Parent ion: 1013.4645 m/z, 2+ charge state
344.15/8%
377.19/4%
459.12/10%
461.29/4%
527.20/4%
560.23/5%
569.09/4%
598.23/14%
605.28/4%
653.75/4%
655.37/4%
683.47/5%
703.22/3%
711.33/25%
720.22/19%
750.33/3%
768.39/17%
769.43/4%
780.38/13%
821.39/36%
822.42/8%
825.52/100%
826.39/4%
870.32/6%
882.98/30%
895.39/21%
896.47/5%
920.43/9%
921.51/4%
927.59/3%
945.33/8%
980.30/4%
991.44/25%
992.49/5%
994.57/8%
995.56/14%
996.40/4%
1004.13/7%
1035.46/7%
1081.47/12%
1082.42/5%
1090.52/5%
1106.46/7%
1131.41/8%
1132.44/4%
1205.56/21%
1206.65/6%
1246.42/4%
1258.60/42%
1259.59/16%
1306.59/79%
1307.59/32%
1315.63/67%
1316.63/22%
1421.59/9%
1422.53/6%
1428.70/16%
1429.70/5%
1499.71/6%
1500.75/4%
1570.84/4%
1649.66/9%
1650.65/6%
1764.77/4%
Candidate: NFDPMDPQSVDGYVQSVK, probability 99%
PTMs: none
Error: -0.3 ppm
Backbone bonds with an ion: 10 of 17
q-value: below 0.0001
Protein match: GPI-anchor transamidase component GPAA1 (CGI_10007735, K1P7R7)
Residues: 274-291
Protein's organism: Magallana gigas
What each peak is: 377.19: b3, 461.29: y4, 560.23: y5, 653.75: y12++, 703.22: b6-NH3, 711.33: y13++, 720.22: b6, 780.38: y7, 825.52: y15++, 882.98: y16++, 895.39: y8, 896.47: y8 isotope, 945.33: b8, 994.57: y9, 1081.47: y10, 1082.42: y10 isotope, 1131.41: b10, 1132.44: b10 isotope, 1246.42: b11, 1306.59: y12, 1307.59: y12 isotope, 1421.59: y13, 1422.53: y13 isotope, 1649.66: y15, 1650.65: y15 isotope, 1764.77: y16

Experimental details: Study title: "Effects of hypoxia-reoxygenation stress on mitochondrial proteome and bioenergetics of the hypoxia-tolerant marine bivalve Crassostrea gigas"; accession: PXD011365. The material is from Magallana gigas. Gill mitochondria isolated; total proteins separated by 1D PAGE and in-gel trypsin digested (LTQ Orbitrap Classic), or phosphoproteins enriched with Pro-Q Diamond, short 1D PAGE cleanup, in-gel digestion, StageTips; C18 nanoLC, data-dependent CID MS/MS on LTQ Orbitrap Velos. Conditions of this sample: material: gill mitochondria; extract: phosphoprotein-enriched mitochondrial proteins. The protease used was trypsin. Fragment tolerance: 0.5 m/z.